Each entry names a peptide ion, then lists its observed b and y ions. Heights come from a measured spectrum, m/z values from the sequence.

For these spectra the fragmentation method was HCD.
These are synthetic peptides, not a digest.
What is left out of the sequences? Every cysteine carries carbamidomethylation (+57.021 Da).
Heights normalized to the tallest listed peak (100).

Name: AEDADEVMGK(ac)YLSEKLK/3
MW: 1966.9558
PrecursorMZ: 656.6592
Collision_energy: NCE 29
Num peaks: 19
147.113 17 y1
201.087 36 b2
260.197 8 y2
316.114 24 b3
388.292 3 y3
554.324 8 y9^2
604.366 13 y5
619.844 21 y10^2
669.378 12 y11^2
717.451 12 y6
733.900 15 y12^2
791.413 32 y13^2
826.932 30 y14^2
880.514 21 y7
884.445 100 y15^2
948.967 13 y16^2
1050.619 3 y8
1107.641 30 y9
1238.681 25 y10

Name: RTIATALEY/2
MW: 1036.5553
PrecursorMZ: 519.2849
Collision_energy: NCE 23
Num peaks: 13
182.081 82 y1
307.685 9 b6^2
311.124 20 y2
364.227 24 b7^2
371.240 2 b3
424.208 4 y3
428.748 22 b8^2
442.277 5 b4
495.245 2 y4
543.325 11 b5
614.362 58 b6
727.446 92 b7
856.489 100 b8

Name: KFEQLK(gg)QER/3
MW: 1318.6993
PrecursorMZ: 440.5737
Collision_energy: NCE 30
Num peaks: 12
175.119 19 y1
276.171 4 b2
304.162 29 y2
337.683 8 y4^2
394.225 6 y5^2
405.213 8 b3
432.220 100 y3
533.272 11 b4
646.356 22 b5
674.358 31 y4
787.442 7 y5
915.501 5 y6

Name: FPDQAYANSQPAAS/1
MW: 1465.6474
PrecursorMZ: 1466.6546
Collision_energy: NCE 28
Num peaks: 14
345.177 40 y4
473.235 13 y5
488.214 20 b4
559.251 31 b5
722.314 36 b6
745.348 12 y8
793.352 45 b7
907.394 51 b8
908.411 10 y9
994.427 31 b9
1122.485 100 b10
1290.575 17 b12
1319.586 5 y13
1361.612 18 b13

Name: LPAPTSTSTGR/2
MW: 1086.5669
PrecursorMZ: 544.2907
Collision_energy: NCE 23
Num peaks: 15
211.144 23 b2
282.181 37 b3
379.234 1 b4
403.704 31 y8^2
420.220 2 y4
439.222 32 y9^2
480.282 1 b5
487.749 100 y10^2
521.268 4 y5
567.314 1 b6
608.300 3 y6
709.348 4 y7
806.400 53 y8
877.437 26 y9
974.490 4 y10

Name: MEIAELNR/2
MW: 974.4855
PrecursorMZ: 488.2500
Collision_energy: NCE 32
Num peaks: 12
175.119 20 y1
261.090 96 b2
289.162 6 y2
301.666 1 y5^2
358.208 2 y6^2
374.174 9 b3
402.246 22 y3
445.212 1 b4
531.289 33 y4
602.326 99 y5
715.410 100 y6
844.452 31 y7

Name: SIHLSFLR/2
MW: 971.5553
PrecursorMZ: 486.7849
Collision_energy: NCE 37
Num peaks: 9
175.119 71 y1
201.123 9 b2
288.203 8 y2
338.182 33 b3
386.727 47 y6^2
435.271 9 y3
522.303 74 y4
635.388 100 y5
772.446 50 y6

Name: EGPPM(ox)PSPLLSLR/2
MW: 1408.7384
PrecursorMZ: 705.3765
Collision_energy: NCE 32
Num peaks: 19
175.119 5 y1
187.071 4 b2
284.124 3 b3
288.203 2 y2
349.732 1 y6^2
375.235 8 y3
381.177 1 b4
441.774 2 y8^2
488.319 3 y4
515.292 2 y9^2
528.212 6 b5
563.818 11 y10^2
612.344 79 y11^2
640.855 2 y12^2
698.456 13 y6
785.488 4 y7
882.541 100 y8
1029.576 5 y9
1126.629 20 y10

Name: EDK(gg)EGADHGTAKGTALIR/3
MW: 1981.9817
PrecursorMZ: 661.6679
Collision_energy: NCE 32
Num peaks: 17
175.119 11 y1
415.266 5 y8^2
487.215 9 b3
494.301 15 y10^2
562.830 45 y11^2
573.372 5 y5
620.344 10 y12^2
630.393 38 y6
655.862 9 y13^2
684.373 100 y14^2
748.894 46 y15^2
758.488 17 y7
829.525 12 y8
869.963 7 y16^2
927.477 5 y17^2
930.573 10 y9
987.595 26 y10

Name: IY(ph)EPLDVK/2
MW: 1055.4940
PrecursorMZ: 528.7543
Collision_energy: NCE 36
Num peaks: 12
147.113 76 y1
246.181 97 y2
357.121 100 b2
361.208 37 y3
474.292 8 y4
486.164 74 b3
571.345 75 y5
583.216 16 b4
696.300 7 b5
700.388 14 y6
811.327 5 b6
943.417 46 y7

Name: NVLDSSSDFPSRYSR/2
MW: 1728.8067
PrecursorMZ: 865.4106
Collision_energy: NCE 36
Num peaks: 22
175.119 15 y1
214.119 41 b2
262.151 3 y2
327.203 9 b3
425.214 10 y3
442.230 4 b4
456.738 100 y7^2
514.251 3 y8^2
529.262 1 b5
557.767 1 y9^2
601.283 4 y10^2
644.799 74 y11^2
702.313 4 y12^2
758.855 8 y13^2
765.400 8 y6
808.389 4 y14^2
818.353 3 b8
912.469 25 y7
1027.496 1 y8
1201.560 2 y10
1288.592 2 y11
1403.619 2 y12

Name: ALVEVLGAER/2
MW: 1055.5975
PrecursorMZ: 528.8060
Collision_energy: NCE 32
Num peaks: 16
175.119 9 y1
185.128 63 b2
273.156 2 y5^2
284.197 19 b3
304.162 3 y2
322.690 1 y6^2
375.199 5 y3
413.239 19 b4
432.220 67 y4
436.745 1 y8^2
512.308 6 b5
545.304 66 y5
644.373 67 y6
773.415 100 y7
872.484 68 y8
985.568 1 y9

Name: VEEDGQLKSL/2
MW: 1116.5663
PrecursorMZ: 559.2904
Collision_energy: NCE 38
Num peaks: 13
132.102 19 y1
219.134 29 y2
229.118 100 b2
347.229 77 y3
358.161 6 b3
460.313 25 y4
473.188 4 b4
588.372 2 y5
645.393 15 y6
658.268 2 b6
760.420 10 y7
889.463 17 y8
1018.505 10 y9